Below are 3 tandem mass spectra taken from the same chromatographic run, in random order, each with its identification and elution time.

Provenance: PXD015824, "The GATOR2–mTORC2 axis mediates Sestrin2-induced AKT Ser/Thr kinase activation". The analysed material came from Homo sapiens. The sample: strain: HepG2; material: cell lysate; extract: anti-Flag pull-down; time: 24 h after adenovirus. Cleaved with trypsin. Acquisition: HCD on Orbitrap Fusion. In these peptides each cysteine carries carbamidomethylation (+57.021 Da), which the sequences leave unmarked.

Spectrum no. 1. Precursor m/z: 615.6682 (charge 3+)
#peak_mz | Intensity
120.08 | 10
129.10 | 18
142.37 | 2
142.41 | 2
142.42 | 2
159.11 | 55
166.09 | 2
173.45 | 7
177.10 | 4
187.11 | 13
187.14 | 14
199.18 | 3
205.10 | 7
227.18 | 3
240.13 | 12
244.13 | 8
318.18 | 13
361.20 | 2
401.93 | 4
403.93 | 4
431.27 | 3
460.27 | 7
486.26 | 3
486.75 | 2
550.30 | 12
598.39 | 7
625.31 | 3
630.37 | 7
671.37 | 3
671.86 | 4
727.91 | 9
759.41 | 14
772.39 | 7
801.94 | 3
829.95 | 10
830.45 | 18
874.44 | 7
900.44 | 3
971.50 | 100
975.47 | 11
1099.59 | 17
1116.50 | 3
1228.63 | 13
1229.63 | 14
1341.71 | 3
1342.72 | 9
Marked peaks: y2 +WR = 361.20, y3 +V = 460.27, y5 +AV = 630.37, y6 +E = 759.41, y7 +D = 874.44, y8 +P = 971.50, y8++ = 486.26, y9 +K = 1099.59, y9++ = 550.30, y10 +E = 1228.63, y11 +L = 1341.71, y11++ = 671.37, y12++ +L = 727.91, y14++ +GF = 829.95, b2 +SV = 187.11, b3 +G = 244.13, a2 = 159.11, internal GF-CO = 177.10, internal LL-CO = 199.18, internal GF = 205.10, internal LL = 227.18, internal GFL = 318.18, internal GFLL = 431.27, F immonium = 120.08, y14++ isotope = 830.45, y10 isotope = 1229.63
First choice: SVGFLLEKPDEAVVWR (very strong, 99%)
RT (min): 101.1

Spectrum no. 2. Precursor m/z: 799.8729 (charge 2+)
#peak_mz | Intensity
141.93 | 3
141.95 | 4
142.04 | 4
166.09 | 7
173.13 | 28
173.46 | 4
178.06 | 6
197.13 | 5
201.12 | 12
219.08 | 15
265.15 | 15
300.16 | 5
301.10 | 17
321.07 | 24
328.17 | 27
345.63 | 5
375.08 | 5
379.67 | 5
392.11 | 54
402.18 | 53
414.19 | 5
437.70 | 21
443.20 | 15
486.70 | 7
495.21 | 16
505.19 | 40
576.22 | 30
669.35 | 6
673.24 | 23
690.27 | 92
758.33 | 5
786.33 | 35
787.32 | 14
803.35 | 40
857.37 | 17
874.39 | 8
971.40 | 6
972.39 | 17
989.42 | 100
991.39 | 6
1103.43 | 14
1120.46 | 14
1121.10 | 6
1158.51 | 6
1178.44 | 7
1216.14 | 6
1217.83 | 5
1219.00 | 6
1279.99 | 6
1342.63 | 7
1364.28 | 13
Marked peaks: y1 +F = 166.09, y2 +V = 265.15, b2 +CC = 321.07, b3 +A = 392.11, b4 +L = 505.19, b5 +A = 576.22, b6 +N = 690.27, b7 +L = 803.35, b8 +A = 874.39, b9 +D = 989.42, b10 +M = 1120.46, b6-NH3 = 673.24, b7-NH3 = 786.33, b8-NH3 = 857.37, b9-H2O = 971.40, b9-NH3 = 972.39, b10-NH3 = 1103.43, internal TV-CO = 173.13, internal TV = 201.12, internal LAD = 300.16
First choice: CCALANLADMLTVF (very strong, 99%)
RT (min): 137.3

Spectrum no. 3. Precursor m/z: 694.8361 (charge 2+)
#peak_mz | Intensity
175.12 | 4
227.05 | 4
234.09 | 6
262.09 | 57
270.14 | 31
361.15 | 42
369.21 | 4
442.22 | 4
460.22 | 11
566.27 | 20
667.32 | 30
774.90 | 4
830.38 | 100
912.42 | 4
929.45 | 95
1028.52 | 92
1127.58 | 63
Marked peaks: y1 +R = 175.12, y5 = 566.27, y6 +T = 667.32, y7 +Y = 830.38, y8 +V = 929.45, y9 +V = 1028.52, y10 +V = 1127.58, b2 +TC = 262.09, b3 +V = 361.15, b4 +V = 460.22, y8-NH3 = 912.42, b4-H2O = 442.22, a2 = 234.09
First choice: TCVVVYTGYGNR (very strong, 99%)
RT (min): 61.0